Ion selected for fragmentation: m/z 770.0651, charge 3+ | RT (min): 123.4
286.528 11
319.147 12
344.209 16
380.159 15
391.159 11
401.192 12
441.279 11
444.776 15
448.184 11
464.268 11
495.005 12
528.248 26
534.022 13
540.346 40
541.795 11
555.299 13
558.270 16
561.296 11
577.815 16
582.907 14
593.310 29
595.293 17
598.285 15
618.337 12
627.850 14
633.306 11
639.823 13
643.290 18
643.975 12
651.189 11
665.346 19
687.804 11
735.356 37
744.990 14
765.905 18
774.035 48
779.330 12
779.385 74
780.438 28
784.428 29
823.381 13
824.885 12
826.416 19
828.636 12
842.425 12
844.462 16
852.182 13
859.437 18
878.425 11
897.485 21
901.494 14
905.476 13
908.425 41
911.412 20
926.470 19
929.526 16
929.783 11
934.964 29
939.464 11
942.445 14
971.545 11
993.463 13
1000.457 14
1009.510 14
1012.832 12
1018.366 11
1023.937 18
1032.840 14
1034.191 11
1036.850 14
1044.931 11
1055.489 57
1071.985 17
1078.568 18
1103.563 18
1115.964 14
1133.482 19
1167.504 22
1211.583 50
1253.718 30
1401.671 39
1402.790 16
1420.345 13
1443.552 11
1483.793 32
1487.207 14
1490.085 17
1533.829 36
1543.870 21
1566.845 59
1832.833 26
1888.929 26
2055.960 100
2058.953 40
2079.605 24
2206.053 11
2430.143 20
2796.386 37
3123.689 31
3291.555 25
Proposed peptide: AKQIVW[Trp->Kynurenin]NGPVGVFEWEAFAR
Probability correct: 85%
Monoisotopic mass: 2307.1800 Da; Precursor error: -2.8 ppm; Cleavages seen: 11 of 19; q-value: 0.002; Species: Homo sapiens; Observed mass: 2307.173 Da
Assigned peaks: {"779.385": "y6", "1055.489": "y8", "1211.583": "y10", "908.425": "y7", "540.346": "b5", "1253.718": "b12", "593.310": "y5", "528.248": "y8++", "577.815": "b11++", "844.462": "b7", "901.494": "b8", "618.337": "b12-H2O++", "464.268": "y4", "441.279": "b4"}

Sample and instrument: Biological source: Homo sapiens. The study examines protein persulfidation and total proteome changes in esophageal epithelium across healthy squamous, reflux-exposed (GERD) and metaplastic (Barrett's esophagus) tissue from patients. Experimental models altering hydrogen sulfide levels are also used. Experimental condition: material: esophageal biopsy. Digested with trypsin. Instrument for these spectra: timsTOF Pro 2.